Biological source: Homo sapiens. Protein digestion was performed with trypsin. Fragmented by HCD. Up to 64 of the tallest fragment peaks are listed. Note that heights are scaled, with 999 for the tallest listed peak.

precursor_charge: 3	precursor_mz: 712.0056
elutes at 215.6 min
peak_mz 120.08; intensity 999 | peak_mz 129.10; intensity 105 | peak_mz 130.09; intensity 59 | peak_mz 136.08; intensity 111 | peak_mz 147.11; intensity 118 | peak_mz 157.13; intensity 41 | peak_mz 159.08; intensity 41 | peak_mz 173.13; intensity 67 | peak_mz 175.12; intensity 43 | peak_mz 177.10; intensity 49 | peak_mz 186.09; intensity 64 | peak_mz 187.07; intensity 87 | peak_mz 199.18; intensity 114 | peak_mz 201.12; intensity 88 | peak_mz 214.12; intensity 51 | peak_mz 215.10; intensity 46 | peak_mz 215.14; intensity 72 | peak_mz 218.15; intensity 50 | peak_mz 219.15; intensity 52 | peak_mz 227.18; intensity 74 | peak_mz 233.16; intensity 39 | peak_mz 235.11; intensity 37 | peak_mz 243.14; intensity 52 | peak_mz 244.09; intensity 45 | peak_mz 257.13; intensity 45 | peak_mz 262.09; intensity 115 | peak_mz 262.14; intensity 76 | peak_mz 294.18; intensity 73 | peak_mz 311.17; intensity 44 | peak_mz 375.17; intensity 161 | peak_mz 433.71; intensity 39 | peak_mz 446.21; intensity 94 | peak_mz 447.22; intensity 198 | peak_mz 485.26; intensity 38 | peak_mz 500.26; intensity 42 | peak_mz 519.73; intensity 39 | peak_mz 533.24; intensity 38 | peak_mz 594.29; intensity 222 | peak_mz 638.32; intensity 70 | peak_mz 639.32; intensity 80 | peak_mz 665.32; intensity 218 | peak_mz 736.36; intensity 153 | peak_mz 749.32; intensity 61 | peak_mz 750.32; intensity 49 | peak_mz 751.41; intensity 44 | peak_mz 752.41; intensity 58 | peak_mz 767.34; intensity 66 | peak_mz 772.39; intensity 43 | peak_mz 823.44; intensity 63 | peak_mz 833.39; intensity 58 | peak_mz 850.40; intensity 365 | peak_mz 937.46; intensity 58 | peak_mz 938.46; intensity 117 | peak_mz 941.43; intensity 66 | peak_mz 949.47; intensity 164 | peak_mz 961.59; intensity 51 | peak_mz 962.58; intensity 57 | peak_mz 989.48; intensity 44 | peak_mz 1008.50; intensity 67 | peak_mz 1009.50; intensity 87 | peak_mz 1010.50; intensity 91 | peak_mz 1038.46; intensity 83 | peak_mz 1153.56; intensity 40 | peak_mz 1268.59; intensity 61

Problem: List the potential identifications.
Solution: M(ox)NLASSFVN(deam)GFVNAAFGQDK, 99%

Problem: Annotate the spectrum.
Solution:
- 120.08: imm(F)
- 129.10: y1-18
- 130.09: y1-17
- 147.11: y1
- 159.08: AS internal
- 186.09: NA internal
- 214.12: VN internal
- 215.10: VN(deam) internal
- 235.11: SF internal
- 244.09: QD internal
- 257.13: NAA internal
- 262.09: b2
- 262.14: y2
- 311.17: b3-64
- 375.17: b3
- 446.21: b4
- 447.22: y4
- 533.24: b5
- 594.29: y5
- 665.32: y6
- 736.36: y7
- 749.32: b7-18
- 750.32: b7-17
- 767.34: b7
- 850.40: y8
- 949.47: y9
- 1038.46: b10
- 1153.56: y11
- 1268.59: y12

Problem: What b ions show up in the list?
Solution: b2, b3, b4, b5, b7 and b10.

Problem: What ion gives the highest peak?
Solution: The peak at m/z 120.08 is imm(F): the immonium ion of phenylalanine.

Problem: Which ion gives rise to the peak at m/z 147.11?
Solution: That peak, m/z 147.11, is y1: the last residue (K), charge 1+.

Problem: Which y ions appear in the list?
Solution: y1, y2, y4, y5, y6, y7, y8, y9, y11 and y12.